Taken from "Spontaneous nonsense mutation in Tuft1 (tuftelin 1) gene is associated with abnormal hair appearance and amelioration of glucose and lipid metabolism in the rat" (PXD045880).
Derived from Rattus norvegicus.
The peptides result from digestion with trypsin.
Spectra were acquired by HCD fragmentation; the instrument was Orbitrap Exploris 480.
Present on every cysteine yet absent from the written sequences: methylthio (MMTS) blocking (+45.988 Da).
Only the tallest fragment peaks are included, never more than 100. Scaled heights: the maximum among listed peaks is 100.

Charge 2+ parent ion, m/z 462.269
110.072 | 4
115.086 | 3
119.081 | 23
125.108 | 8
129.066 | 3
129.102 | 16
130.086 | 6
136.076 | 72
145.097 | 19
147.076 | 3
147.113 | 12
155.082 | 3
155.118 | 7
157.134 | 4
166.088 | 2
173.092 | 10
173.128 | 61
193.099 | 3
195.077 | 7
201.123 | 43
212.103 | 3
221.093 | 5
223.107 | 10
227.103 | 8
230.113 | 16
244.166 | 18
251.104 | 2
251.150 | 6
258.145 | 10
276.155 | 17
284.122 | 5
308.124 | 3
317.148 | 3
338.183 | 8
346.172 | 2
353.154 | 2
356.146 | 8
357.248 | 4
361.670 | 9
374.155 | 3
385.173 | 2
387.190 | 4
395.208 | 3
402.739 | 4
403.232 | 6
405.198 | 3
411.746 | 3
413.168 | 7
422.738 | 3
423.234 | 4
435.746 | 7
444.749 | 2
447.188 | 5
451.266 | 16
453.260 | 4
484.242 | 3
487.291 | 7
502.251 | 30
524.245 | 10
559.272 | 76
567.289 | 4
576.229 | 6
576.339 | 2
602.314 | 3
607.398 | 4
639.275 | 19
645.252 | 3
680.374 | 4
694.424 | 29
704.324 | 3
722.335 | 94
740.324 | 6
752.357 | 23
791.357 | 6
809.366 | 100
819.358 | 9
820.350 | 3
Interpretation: TQSLHLPK
Certainty: probable
Modifications: none
Theoretical neutral mass: 922.5236 Da
Explained intensity: 14%
Cleavages seen: 6 of 7
Marked peaks:
* 694.42 = y6
* 244.17 = y2
* 129.10 = y1-H2O
* 230.11 = b2
* 147.11 = y1
* 403.23 = y7-NH3²⁺
* 130.09 = y1-NH3
* 567.29 = b5
* 110.07 = immonium H
* 357.25 = y3
* 680.37 = b6
* 402.74 = y7-H2O²⁺
* 453.26 = p-H2O²⁺
* 607.40 = y5
* 212.10 = b2-H2O
* 411.75 = y7²⁺
* 317.15 = b3
Likely also present: LSYGPEEK, charge 2, m/z 461.73; its peaks: b2 201.12, y2 276.16, y3 405.20, y4 502.25, y5 559.27, y6 722.34, y7 809.37